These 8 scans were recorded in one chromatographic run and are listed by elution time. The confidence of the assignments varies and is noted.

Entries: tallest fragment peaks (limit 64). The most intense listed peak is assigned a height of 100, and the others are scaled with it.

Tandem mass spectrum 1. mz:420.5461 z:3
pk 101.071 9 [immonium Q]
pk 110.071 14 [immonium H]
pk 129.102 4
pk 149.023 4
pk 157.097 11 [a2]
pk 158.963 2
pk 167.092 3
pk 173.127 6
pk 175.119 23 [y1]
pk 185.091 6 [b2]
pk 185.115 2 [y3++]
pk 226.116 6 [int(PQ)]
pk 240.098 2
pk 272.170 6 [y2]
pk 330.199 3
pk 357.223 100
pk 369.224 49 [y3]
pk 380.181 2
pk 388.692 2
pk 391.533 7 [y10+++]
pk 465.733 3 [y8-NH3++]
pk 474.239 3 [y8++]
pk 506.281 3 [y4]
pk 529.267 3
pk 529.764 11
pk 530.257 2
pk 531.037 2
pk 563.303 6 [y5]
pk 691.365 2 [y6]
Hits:
* SPQQQQGHPPR | almost certain
Modified residues: none | Error: -0.2 ppm | Bonds covered: 9 of 10 | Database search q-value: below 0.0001

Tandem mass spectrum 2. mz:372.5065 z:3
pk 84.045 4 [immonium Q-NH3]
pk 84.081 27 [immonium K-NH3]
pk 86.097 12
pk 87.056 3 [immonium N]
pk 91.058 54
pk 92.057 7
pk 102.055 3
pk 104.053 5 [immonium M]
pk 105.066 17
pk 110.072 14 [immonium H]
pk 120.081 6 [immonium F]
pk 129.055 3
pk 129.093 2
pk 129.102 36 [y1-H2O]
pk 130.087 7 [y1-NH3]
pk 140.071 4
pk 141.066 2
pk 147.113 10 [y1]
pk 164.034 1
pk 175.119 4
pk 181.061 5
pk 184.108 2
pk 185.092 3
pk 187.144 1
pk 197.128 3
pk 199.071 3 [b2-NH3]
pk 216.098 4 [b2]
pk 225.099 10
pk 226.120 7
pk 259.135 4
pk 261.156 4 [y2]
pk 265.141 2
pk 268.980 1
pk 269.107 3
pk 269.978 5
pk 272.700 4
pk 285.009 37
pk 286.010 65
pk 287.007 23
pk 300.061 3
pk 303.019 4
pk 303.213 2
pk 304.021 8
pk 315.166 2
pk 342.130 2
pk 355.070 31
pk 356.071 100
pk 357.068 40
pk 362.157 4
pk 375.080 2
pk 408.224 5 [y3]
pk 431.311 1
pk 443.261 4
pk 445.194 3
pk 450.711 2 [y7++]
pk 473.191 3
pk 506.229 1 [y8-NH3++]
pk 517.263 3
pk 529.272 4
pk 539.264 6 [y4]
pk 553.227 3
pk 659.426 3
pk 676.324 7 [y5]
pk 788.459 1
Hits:
* SQSHHMFNK | highly likely
Modified residues: none | Error: -0.1 ppm | Bonds covered: 6 of 8 | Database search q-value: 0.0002

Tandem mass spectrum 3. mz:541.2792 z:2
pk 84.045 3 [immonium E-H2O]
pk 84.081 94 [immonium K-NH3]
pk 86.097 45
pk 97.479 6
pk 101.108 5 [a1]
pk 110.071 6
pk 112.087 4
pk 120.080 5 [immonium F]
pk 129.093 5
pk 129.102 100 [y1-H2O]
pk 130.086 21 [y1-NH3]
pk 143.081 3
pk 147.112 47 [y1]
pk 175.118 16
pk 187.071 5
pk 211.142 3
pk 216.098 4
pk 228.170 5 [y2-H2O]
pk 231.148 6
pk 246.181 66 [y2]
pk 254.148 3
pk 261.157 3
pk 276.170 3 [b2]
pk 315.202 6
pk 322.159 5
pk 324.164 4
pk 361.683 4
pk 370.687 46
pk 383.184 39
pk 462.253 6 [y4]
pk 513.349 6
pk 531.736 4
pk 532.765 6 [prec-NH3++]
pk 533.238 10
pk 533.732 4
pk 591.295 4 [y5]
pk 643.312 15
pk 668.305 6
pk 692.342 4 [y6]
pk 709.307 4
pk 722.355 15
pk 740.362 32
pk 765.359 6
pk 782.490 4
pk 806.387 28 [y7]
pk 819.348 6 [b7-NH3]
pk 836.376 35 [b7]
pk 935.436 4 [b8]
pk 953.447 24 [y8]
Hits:
* KFNTETDVK | almost certain
Modified residues: none | Error: -1.2 ppm | Bonds covered: 7 of 8 | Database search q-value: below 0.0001

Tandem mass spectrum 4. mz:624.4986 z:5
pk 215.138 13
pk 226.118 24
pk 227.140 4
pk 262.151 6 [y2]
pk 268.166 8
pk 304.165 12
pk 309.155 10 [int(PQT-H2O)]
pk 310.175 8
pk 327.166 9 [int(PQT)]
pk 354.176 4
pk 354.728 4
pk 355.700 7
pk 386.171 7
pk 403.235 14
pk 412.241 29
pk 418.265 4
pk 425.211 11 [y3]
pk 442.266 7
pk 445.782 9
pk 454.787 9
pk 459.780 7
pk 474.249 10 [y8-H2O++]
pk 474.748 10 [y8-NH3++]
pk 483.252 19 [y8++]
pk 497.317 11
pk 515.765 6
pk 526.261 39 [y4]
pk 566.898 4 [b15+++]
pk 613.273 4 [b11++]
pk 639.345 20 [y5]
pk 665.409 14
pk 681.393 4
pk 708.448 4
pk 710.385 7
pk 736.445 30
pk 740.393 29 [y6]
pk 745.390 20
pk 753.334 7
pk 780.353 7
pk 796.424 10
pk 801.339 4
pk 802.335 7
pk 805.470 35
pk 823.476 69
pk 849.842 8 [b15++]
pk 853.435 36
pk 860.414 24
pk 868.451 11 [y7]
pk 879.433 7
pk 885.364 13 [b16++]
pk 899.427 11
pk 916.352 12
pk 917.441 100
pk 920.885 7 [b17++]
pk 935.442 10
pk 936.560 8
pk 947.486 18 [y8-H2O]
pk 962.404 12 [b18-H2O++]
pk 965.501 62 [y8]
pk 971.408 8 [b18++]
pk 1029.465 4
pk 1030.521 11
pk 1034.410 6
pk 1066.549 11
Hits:
* DSNKPHKDSTDQDDDAATIVPQTLTYSR | highly likely
Modified residues: none | Error: +2.5 ppm | Bonds covered: 12 of 27 | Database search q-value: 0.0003

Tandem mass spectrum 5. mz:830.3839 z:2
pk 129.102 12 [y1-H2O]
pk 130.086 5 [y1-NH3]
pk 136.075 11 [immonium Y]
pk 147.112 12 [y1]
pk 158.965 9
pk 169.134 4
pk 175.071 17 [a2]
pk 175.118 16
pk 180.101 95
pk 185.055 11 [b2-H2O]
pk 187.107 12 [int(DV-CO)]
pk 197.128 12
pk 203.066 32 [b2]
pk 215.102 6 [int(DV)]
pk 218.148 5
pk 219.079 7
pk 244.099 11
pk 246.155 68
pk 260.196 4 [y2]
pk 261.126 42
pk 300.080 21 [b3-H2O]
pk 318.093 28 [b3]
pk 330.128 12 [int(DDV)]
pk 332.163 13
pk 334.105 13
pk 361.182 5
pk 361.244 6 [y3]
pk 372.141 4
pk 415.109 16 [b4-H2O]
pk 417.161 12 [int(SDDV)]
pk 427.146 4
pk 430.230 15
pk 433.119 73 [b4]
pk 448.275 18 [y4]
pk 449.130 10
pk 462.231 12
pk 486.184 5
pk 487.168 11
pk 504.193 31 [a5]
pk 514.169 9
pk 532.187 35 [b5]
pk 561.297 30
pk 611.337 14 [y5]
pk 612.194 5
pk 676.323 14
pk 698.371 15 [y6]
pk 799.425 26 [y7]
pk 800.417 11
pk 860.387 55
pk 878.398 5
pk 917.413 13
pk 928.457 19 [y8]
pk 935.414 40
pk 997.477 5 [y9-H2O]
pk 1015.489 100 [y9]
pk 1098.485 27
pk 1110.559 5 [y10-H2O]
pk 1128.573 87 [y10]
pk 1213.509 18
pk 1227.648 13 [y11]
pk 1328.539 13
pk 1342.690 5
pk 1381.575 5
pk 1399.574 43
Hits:
* DSDDVISETSYSTLK | almost certain
Modified residues: none | Error: +0.6 ppm | Bonds covered: 13 of 14 | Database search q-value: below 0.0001

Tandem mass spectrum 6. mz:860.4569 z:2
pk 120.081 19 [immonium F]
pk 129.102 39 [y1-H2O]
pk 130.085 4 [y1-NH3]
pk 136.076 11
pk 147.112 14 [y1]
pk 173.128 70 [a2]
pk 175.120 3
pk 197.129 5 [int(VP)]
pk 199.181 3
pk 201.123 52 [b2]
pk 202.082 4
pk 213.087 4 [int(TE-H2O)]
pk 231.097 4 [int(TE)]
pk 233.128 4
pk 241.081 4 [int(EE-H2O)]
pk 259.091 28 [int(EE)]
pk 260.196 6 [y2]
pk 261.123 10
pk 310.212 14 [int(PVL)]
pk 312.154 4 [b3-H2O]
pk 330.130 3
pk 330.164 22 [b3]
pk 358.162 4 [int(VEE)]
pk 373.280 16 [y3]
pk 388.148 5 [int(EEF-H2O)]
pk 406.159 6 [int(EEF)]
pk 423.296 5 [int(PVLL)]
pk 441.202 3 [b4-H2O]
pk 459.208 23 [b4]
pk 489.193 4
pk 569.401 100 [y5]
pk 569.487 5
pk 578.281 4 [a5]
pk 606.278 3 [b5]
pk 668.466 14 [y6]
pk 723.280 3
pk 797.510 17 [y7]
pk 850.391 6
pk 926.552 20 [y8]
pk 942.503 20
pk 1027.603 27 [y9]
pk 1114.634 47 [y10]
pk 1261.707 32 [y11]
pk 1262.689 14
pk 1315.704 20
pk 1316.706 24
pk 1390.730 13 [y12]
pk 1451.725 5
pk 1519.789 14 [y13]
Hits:
* TVEEFSTEEVPVLLK | almost certain
Modified residues: none | Error: +0.8 ppm | Bonds covered: 12 of 14 | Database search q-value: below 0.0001

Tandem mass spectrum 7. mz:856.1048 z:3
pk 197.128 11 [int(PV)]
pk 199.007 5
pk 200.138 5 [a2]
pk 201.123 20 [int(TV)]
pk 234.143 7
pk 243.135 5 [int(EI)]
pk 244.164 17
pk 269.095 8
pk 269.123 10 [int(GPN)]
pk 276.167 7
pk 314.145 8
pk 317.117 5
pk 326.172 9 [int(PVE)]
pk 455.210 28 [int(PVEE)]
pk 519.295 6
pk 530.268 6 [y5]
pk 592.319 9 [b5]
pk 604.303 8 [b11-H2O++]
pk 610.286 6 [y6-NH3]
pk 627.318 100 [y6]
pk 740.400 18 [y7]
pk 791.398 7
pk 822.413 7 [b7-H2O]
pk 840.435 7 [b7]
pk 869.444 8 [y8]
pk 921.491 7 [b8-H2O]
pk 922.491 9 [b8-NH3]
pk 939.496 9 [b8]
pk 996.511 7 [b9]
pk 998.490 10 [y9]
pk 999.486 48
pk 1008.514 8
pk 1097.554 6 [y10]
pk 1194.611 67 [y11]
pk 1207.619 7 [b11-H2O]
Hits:
* NINHLFTVGQTFPVEEIPGPNSR | almost certain
Modified residues: none | Error: -2.0 ppm | Bonds covered: 11 of 22 | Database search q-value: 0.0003

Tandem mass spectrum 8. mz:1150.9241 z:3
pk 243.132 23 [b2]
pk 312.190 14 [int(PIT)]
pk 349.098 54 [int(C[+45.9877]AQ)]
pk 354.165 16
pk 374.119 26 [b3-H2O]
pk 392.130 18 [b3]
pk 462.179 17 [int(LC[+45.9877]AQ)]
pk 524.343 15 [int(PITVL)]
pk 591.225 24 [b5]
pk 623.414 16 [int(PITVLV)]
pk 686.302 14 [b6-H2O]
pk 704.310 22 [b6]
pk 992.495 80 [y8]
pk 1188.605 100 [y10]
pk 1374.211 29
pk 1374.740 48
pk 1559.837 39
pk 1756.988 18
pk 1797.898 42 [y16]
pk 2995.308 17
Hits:
* ELC[+45.9877]AQLPITVLVNNVGQSHSIPVPFLETEEK | about even

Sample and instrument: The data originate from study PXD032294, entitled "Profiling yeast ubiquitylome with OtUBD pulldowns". Sample from Saccharomyces cerevisiae. The study tests an affinity resin built from a high-affinity ubiquitin-binding domain (OtUBD) for enriching ubiquitylated proteins from budding yeast lysates. One experiment compares OtUBD resin with a control resin under native and denaturing lysis. A second compares OtUBD-enriched ubiquitylomes of wild-type yeast with E3 ligase deletion strains (bre1Δ, pib1Δ) by label-free quantitation. The sample: material: whole cell lysate, affinity pulldown eluate; medium: YPD; time: mid-exponential phase. Proteins were cut into peptides with trypsin. The mass spectrometer was Q Exactive.